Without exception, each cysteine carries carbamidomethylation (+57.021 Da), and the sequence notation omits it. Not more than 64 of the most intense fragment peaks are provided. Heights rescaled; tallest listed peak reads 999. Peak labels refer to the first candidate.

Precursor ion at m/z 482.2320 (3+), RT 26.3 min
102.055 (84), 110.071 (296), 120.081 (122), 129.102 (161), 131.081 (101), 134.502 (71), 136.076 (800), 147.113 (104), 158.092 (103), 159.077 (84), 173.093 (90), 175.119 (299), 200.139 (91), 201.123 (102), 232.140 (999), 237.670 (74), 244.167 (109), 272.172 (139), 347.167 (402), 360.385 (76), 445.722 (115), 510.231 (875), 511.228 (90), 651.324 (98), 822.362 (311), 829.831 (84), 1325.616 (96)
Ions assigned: 175.119: y1; 232.140: y2; 347.167: y3; 510.231: y4; 158.092: y1-NH3; 102.055: immonium E; 110.071: immonium H; 136.076: immonium Y
Plausible peptides:
1) IGHVDENGLYDGR	0.90
Modified residues: none; Theoretical neutral mass: 1443.6743 Da; Precursor error: -0.1 ppm; Bond coverage: 4 of 12; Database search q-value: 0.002; Cleavage: one end was not made by the enzyme

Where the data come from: The specimen is from Oryza sativa. Conditions of this sample: material: etiolated seedlings; treatment: ethylene; dose: 10 μL/L; time: 8 h ethylene, 2-day-old seedlings; extract: GFP-Trap immunoprecipitation. Proteolytic enzyme: trypsin. The instrument in this experiment was Q Exactive.